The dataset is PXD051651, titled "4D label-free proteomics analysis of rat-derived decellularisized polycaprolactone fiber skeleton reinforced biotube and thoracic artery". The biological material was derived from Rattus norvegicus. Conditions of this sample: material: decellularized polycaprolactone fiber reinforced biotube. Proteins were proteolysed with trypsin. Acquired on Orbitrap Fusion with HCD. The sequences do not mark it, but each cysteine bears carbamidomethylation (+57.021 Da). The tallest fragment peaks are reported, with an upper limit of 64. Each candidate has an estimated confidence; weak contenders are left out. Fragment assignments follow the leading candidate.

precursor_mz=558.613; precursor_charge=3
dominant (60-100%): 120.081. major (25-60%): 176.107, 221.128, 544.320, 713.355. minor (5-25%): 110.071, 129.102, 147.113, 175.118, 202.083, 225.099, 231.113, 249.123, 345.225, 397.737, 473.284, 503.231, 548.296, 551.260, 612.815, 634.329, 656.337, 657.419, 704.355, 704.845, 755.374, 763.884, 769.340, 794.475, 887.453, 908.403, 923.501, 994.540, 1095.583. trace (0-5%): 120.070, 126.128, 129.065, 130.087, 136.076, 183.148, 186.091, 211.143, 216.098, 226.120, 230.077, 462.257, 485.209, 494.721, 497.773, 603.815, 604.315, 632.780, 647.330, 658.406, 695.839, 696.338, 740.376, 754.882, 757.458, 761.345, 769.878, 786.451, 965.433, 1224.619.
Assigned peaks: imm. H (110.071), imm. F (120.081), y1 (175.118), int(NS) (202.083), int(TN) (216.098), a2 (221.128), b2-18 (231.113), b2 (249.123), y3 (345.225), y7(2+) (397.737), y8(2+) (462.257), y4 (473.284), y9(2+) (497.773), y5 (544.320), y10(2+) (548.296), y11-18(2+) (603.815), y11-17(2+) (604.315), y11(2+) (612.815), y12-18(2+) (647.330), y12(2+) (656.337), y13-18(2+) (704.355), y13-17(2+) (704.845), y13(2+) (713.355), y14-18(2+) (754.882), y14-17(2+) (755.374), y14(2+) (763.884), y7 (794.475), y8 (923.501), y9 (994.540), y10 (1095.583), y11 (1224.619)
Suggested sequence: FTNSETAEHIAQGLR, 0.99
Chemical formula: C71H112N22O25
Theoretical neutral mass: 1672.8169 Da
Intensity explained: 70%
Bond coverage: 12 of 14
From protein: Tyrosine-protein kinase (Btk, A0A0G2K6M9)
Observed mass: 1672.817 Da
Residues whose order the peaks leave open: H9-I10, G13-L14